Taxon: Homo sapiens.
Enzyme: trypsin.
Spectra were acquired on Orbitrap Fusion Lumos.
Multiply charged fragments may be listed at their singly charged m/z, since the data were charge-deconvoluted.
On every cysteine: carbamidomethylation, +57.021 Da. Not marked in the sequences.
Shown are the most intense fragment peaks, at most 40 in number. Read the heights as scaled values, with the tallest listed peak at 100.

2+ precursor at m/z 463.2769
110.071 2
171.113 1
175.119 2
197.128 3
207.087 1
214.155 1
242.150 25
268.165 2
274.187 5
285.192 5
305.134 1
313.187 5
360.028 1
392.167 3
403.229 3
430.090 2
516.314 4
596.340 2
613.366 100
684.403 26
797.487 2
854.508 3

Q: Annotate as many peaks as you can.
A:
y(5)+	613.366
y(6)+	684.403
b(3)+	242.150
y(2)+	274.187
a(4)+	285.192
b(4)+	313.187
y(4)+	516.314
y(8)+	854.508
y(3)+	403.229
y(1)+	175.119
y(7)+	797.487
y(5)-NH3+	596.340
a(3)+	214.155
internal GL	171.113

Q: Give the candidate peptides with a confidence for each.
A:
1. AGLAPLEVR [high, 99%]

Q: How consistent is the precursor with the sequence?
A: m/z calculated: 463.2769. Resulting error: 0.0 ppm.

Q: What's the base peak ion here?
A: It is y(5)+ at m/z 613.366: the last 5 residues (PLEVR), charge 1+.

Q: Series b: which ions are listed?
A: b3 and b4.